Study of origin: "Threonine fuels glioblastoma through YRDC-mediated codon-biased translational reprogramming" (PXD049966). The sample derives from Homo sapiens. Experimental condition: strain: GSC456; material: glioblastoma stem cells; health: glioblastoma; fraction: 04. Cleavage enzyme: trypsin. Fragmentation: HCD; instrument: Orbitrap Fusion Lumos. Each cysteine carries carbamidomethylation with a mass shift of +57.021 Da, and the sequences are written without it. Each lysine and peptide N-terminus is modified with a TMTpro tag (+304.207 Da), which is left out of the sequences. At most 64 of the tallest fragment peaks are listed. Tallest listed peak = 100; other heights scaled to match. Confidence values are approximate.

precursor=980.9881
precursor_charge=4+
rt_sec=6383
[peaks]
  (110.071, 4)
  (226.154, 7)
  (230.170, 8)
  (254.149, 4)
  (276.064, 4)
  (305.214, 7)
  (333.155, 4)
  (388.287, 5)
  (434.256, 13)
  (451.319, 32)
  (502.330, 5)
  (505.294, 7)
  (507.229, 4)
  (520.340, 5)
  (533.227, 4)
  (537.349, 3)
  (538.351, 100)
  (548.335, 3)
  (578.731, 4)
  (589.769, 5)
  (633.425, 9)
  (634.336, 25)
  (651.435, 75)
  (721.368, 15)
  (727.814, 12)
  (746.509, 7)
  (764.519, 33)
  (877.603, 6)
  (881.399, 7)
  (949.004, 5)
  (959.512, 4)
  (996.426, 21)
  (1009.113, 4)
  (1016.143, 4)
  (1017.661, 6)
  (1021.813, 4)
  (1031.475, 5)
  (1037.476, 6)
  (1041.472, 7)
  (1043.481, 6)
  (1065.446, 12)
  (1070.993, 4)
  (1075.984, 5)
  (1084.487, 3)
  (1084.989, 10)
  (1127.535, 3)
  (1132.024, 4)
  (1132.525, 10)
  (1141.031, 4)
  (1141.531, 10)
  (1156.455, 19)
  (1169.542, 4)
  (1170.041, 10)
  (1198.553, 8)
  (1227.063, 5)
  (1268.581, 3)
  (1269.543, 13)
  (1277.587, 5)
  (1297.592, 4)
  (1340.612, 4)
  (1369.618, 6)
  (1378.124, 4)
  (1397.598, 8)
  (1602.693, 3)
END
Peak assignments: 451.319 -> y1 +K | 538.351 -> y2 +S | 651.435 -> y3 +I | 764.519 -> y4 +L | 877.603 -> y5 +L | 434.256 -> b1 +E | 505.294 -> b2 +A | 634.336 -> b3 +E | 721.368 -> b4 +S | 881.399 -> b5 +C | 996.426 -> b6 +D | 1156.455 -> b7 +C | 1269.543 -> b8 +L | 1397.598 -> b9 +Q | 1041.472 -> b15^2+ | 1084.989 -> b16^2+ +S | 1141.531 -> b17^2+ +L | 1170.041 -> b18^2+ +G | 1198.553 -> b19^2+ +G | 1227.063 -> b20^2+ +G | 1277.587 -> b21^2+ +T | 1378.124 -> b24^2+ +GSG | 520.340 -> y2-18 | 633.425 -> y3-18 | 746.509 -> y4-18 | 1017.661 -> y7-18 | 1075.984 -> b16-18^2+ | 1132.525 -> b17-18^2+ | 1268.581 -> b21-18^2+ | 276.064 -> internal CD | 333.155 -> internal QGF | 110.071 -> immonium H | 305.214 -> cleaved tag
Best hit: EAESCDCLQGFQ[+0.9840]LTHSLGGGTGSGMGTLLISK (uncertain) / EAESCDCLQGFQ[+0.9840]LTHSLGGGTGSGMGTLLLSK (outside chance)
Precursor neutral mass: 3919.923 Da